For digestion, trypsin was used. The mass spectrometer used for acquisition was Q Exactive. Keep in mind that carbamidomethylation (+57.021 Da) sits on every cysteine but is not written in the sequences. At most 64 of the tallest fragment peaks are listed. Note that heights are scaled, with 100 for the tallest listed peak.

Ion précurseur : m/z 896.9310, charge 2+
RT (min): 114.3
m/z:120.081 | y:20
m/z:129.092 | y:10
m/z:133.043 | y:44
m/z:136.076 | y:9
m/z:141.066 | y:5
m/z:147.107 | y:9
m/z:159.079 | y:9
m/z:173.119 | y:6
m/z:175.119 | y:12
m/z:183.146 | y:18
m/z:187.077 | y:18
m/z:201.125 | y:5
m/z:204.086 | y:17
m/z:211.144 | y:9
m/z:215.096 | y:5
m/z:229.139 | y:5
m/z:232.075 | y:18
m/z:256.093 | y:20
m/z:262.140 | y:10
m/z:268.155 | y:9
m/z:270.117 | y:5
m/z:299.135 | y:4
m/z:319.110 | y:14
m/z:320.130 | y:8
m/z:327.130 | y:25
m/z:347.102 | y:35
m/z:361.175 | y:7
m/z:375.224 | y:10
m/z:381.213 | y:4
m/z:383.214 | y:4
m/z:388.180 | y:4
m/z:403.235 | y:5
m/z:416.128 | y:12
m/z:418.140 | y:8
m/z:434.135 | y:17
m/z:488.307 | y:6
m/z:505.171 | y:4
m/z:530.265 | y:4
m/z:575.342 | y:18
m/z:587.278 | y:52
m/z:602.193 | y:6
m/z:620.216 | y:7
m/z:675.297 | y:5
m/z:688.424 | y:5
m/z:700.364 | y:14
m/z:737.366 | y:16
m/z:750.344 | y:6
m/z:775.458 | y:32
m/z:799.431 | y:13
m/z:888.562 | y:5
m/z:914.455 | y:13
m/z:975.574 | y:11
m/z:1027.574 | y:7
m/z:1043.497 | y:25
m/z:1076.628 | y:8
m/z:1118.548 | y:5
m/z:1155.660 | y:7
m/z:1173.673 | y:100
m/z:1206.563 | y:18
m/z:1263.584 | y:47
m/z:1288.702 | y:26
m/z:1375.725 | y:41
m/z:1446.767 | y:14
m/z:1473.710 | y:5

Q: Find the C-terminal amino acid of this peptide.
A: Arginine (R)

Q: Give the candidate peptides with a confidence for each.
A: FGDPLGYEDVIPEADR - 0.90

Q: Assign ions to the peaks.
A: Imm-F (120.081) | Imm-Y (136.076) | y1 (175.119) | b3 (320.130) | b5 (530.265) | b6 (587.278) | internal PLGYED (675.297) | y6 (700.364) | y13(2+) (737.366) | b7 (750.344) | y7 (799.431) | y8 (914.455) | y9 (1043.497) | b11 (1206.563) | y11 (1263.584) | y13 (1473.710)

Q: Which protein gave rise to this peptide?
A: Integrin alpha-M (ITGAM, P11215), residues 262 to 277.

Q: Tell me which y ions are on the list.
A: y1, y6, y7, y8, y9, y11 and y13.

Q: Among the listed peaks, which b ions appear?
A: b3, b5, b6, b7 and b11.